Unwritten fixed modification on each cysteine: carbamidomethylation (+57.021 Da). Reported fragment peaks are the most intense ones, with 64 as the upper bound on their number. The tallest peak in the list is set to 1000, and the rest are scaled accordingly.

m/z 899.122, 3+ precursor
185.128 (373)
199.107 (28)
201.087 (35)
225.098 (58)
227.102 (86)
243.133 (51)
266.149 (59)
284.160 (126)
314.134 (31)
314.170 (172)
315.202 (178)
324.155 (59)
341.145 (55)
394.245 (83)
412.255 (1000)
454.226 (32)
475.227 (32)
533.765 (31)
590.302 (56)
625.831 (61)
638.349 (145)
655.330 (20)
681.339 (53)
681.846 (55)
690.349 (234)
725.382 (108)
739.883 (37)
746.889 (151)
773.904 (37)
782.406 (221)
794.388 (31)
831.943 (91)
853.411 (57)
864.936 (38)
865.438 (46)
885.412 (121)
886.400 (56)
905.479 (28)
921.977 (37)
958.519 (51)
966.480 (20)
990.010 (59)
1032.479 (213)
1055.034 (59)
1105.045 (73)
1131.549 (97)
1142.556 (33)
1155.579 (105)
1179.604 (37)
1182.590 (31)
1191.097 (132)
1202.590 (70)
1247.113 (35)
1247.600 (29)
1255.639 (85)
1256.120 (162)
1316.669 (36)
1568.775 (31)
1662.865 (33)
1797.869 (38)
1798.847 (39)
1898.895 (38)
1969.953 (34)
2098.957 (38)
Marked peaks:
315.202 y3
412.255 y4
638.349 y6
725.382 y7
885.412 y8
1032.479 y9
1131.549 y10
1202.590 y11
864.936 y15 2+
990.010 y17 2+
1105.045 y19 2+
1155.579 y20 2+
1191.097 y21 2+
185.128 b2
314.170 b3
853.411 b8
966.480 b9
625.831 b11 2+
690.349 b12 2+
746.889 b13 2+
782.406 b14 2+
1662.865 b15
831.943 b15 2+
905.479 b16 2+
394.245 y4-H2O
1182.590 y21-NH3 2+
1247.113 y22-NH3 2+
681.339 b12-H2O 2+
199.107 int PE-CO
201.087 int EA
227.102 int PE
243.133 int LE
266.149 int PPA
314.134 int SPE
324.155 int PEP
681.846 b12-H2O 2+ isotope
865.438 y15 2+ isotope
First choice: ALEATTEHIRQELAVFCSPEPPAK via the M+1 peak, highly likely, 90%
Elemental formula: C118H188N32O38S | Theoretical neutral mass: 2693.3483 Da | Matched intensity: 77% | Bond coverage: 17 of 23 | Source protein: Talin-1 (TLN1, Q9Y490) | Organism: Homo sapiens | Order not shown by the fragments: A1-L2, T6-E7, R10-Q11, P19-E20, P22-K24

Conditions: The biological source of the sample is Homo sapiens. The sample: clinical group: rheumatoid arthritis; material: CD4+ T cells; method: LC-MS/MS Q Exactive. Peptides were produced with trypsin as the protease. Fragmentation was done with HCD.